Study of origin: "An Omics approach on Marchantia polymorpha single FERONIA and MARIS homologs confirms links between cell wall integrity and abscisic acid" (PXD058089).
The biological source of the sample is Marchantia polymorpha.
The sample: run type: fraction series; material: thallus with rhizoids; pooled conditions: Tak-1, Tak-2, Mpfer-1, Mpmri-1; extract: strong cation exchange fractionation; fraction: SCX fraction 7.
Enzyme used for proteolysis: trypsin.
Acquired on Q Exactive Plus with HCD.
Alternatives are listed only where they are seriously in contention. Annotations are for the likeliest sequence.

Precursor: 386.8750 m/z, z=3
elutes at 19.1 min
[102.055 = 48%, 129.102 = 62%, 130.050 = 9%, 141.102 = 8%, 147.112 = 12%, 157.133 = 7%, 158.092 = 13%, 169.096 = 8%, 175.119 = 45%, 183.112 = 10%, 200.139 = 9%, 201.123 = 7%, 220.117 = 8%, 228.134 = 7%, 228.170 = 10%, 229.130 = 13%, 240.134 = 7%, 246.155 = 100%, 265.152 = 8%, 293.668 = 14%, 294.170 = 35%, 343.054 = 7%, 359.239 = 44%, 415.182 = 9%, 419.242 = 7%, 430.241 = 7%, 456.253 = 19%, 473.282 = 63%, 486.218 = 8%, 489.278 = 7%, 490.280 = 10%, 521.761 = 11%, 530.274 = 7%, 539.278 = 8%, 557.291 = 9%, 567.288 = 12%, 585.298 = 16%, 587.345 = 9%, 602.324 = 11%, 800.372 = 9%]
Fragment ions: 246.155 is y2; 473.282 is y4; 102.055 is E immonium; 175.119 is y1; 359.239 is y3; 456.253 is y4-NH3; 585.298 is y5-NH3; 229.130 is y2-NH3; 158.092 is y1-NH3; 602.324 is y5; 521.761 is y9-NH3++; 228.170 is b2; 800.372 is b7; 200.139 is int NI-CO; 557.291 is b5; 539.278 is b5-H2O; 530.274 is y9++; 228.134 is int NI
Sequence: VKEEAENIAR (99%)
Modifications: none
Theoretical neutral mass: 1157.6041 Da
Precursor error: -0.8 ppm
Bonds covered: 7 of 9
From protein: Large ribosomal subunit protein bL9c (AXG93_620s1260, A0A176VQT9)
Precursor neutral mass: 1157.603 Da
Residues whose order the peaks leave open: E3-A5